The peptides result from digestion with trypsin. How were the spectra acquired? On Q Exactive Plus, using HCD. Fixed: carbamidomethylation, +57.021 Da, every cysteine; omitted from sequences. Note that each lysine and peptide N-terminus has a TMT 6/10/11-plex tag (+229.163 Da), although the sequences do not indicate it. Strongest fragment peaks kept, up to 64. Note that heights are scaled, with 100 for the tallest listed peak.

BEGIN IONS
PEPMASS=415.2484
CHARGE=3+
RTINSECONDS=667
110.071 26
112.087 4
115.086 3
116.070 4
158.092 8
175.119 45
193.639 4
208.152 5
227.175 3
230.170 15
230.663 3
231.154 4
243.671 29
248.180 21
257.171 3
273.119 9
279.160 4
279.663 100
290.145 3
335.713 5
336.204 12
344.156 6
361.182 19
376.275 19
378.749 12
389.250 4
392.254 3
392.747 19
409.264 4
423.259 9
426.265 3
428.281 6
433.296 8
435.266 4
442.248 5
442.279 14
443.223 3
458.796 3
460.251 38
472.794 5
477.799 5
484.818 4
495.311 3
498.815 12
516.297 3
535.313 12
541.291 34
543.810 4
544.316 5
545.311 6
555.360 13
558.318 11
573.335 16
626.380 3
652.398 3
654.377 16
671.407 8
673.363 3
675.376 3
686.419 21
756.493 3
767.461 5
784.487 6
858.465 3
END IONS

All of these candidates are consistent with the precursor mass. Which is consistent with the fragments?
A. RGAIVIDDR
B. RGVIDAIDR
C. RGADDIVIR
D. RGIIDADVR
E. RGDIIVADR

(E)
Matched b and y ions per candidate: 6 for A, 6 for B, 4 for C, 7 for D and 17 for E.

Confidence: very strong
Peak labels: immonium R-17 (112.087) | y1-17 (158.092) | y1 (175.119) | b1^2+ (193.639) | internal-II (227.175) | intact tag (230.170) | y2-17 (273.119) | b3^2+ (279.663) | y2 (290.145) | b4^2+ (336.204) | y3-17 (344.156) | y3 (361.182) | b5^2+ (392.747) | b2-17 (426.265) | b6^2+ (442.279) | y4-17 (443.223) | y4 (460.251) | b7^2+ (477.799) | b8^2+ (535.313) | b3-17 (541.291) | b3 (558.318) | y5 (573.335) | b4-17 (654.377) | b4 (671.407) | y6 (686.419) | a5 (756.493) | b5-17 (767.461) | b5 (784.487) | y8 (858.465)